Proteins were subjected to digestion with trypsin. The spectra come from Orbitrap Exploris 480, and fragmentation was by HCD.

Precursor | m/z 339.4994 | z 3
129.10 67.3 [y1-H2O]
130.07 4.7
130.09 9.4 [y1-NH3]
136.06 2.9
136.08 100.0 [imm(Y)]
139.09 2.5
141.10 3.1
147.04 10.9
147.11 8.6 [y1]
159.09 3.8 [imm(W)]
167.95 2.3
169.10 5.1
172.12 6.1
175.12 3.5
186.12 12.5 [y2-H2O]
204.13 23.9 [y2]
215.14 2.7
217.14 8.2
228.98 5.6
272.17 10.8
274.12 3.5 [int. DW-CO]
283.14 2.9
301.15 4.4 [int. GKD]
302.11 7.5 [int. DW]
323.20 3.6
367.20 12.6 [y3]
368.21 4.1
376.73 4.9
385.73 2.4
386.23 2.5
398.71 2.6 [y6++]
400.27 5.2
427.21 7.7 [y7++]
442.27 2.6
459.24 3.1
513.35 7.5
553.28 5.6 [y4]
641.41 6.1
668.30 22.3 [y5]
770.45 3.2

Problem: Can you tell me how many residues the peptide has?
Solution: It contains 8 residues.

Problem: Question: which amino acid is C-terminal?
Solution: Lysine, K.

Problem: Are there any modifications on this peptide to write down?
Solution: No, none.

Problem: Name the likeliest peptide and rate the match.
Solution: YGKDWYGK
Match confidence: 0.99

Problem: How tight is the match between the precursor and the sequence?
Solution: Calculation gives m/z 339.4994, hence an error of 0.0 ppm.

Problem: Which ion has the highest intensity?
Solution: At m/z 136.08 the ion is imm(Y), which denotes the immonium ion of tyrosine.